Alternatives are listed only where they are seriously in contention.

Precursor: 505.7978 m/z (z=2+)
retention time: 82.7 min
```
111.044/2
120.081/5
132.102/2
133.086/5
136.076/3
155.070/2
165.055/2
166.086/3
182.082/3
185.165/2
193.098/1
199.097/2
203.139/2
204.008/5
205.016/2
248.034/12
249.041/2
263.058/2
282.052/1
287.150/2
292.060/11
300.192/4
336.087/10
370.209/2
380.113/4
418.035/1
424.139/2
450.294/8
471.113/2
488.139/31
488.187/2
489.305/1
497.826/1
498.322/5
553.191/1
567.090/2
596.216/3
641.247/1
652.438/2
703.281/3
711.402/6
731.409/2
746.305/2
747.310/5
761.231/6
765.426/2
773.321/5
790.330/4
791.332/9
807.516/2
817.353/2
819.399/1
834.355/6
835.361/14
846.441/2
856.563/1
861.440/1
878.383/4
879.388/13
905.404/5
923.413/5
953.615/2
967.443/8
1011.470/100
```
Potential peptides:
  IQQLVEPAL (confidence 90%)
PTMs: none; Explained intensity: 4%; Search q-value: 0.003; Source protein: Interferon-induced GTP-binding protein Mx2 (MX2, P20592); Position in protein: 509-517
What each peak is:
```
111.044/2 (?)
120.081/5 (?)
132.102/2 (y1)
133.086/5 (?)
136.076/3 (?)
155.070/2 (?)
165.055/2 (?)
166.086/3 (?)
182.082/3 (?)
185.165/2 (?)
193.098/1 (?)
199.097/2 (?)
203.139/2 (y2)
204.008/5 (?)
205.016/2 (?)
248.034/12 (?)
249.041/2 (?)
263.058/2 (?)
282.052/1 (?)
287.150/2 (?)
292.060/11 (?)
300.192/4 (y3)
336.087/10 (?)
370.209/2 (b3)
380.113/4 (?)
418.035/1 (?)
424.139/2 (?)
450.294/8 (?)
471.113/2 (?)
488.139/31 (?)
488.187/2 (?)
489.305/1 (?)
497.826/1 (?)
498.322/5 (?)
553.191/1 (?)
567.090/2 (?)
596.216/3 (?)
641.247/1 (?)
652.438/2 (?)
703.281/3 (?)
711.402/6 (b6)
731.409/2 (?)
746.305/2 (?)
747.310/5 (?)
761.231/6 (?)
765.426/2 (?)
773.321/5 (?)
790.330/4 (?)
791.332/9 (?)
807.516/2 (?)
817.353/2 (?)
819.399/1 (?)
834.355/6 (?)
835.361/14 (?)
846.441/2 (?)
856.563/1 (?)
861.440/1 (?)
878.383/4 (?)
879.388/13 (?)
905.404/5 (?)
923.413/5 (?)
953.615/2 (?)
967.443/8 (?)
1011.470/100 (?)
```

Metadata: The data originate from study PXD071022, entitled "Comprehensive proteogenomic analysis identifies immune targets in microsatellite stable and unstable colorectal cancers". Species of origin: Homo sapiens. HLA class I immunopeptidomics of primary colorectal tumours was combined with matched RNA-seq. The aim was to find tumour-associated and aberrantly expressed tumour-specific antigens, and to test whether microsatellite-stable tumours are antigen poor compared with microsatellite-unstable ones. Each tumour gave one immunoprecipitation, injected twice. Sample details: material: primary tumor tissue (colon); clinical group: mucinous adenocarcinoma; extract: HLA class I peptides (W6/32 immunoprecipitation). No protease digestion was performed before the peptides were measured. Mass spectrometer used: Orbitrap Ascend.